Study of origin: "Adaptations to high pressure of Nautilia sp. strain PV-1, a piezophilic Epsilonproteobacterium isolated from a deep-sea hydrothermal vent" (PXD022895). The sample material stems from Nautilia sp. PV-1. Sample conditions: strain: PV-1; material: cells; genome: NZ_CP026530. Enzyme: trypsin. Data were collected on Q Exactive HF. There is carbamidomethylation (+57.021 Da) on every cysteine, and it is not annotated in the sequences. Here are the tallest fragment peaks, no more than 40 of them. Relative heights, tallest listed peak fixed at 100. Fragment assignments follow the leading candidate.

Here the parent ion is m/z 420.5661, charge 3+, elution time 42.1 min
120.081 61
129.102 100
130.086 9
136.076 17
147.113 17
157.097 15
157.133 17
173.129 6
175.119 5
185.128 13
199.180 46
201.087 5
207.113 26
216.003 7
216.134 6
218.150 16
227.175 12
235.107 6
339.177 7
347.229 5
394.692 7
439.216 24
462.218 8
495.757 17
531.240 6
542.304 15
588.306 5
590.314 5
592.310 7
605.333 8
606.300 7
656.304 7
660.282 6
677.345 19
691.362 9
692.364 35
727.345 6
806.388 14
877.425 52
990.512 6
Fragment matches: y1 at 147.113, y2 at 218.150, y4 at 462.218, y5 at 590.314, y6 at 677.345, y6^2+ at 339.177, y7 at 806.388, y8 at 877.425, y8^2+ at 439.216, y9 at 990.512, y9^2+ at 495.757, b2 at 157.097, y1-NH3 at 130.086, y7-H2O^2+ at 394.692, a2 at 129.102, int(IA-CO) at 157.133, int(IA) at 185.128, int(II-CO) at 199.180, int(AE) at 201.087, int(SK) at 216.134, int(II) at 227.175
Candidates:
1. GVIIAESKDEAK	near certain
Formula: C54H94N14O20 | Monoisotopic mass: 1258.6769 Da | Precursor error: -0.3 ppm | Share of listed intensity explained: 63% | Backbone bonds with an ion: 9 of 11 | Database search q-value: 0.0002 | Protein match: Phosphoribosylamine--glycine ligase (purD, B9L9E7) | Observed mass: 1258.676 Da | Residues the ladder does not order: G1-V2, D9-E10